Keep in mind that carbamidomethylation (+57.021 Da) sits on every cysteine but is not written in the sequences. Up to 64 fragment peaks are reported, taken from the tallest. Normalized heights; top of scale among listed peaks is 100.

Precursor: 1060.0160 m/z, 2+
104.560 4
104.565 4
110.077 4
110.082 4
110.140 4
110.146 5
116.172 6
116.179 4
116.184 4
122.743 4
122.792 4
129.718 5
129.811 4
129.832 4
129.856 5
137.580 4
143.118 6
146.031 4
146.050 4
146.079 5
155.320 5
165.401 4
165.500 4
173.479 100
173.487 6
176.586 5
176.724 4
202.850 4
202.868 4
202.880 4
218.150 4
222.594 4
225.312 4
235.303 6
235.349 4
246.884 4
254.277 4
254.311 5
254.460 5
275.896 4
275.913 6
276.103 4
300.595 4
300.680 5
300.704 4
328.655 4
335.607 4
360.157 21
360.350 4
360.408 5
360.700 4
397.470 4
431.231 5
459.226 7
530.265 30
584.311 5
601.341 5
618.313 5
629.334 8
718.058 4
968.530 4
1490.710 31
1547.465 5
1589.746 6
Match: NLGSSAITRPGDGFPGADVCK - 0.60
Peak annotations: {"530.265": "b6", "459.226": "b5", "1589.746": "y15"}

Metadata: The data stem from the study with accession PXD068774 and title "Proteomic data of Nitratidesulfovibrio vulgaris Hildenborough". Sample: Nitratidesulfovibrio vulgaris str. Hildenborough. Conditions of this sample: strain: Hildenborough DSM 644; material: whole cell pellet; treatment: no sulfamethoxazole; dose: 0 µM; medium: hydrogen, acetate, sulfate; time: day 31, late stationary phase; extract: tryptic digest of crude extract. Protein cleavage by trypsin. Instrument: Orbitrap Fusion, HCD.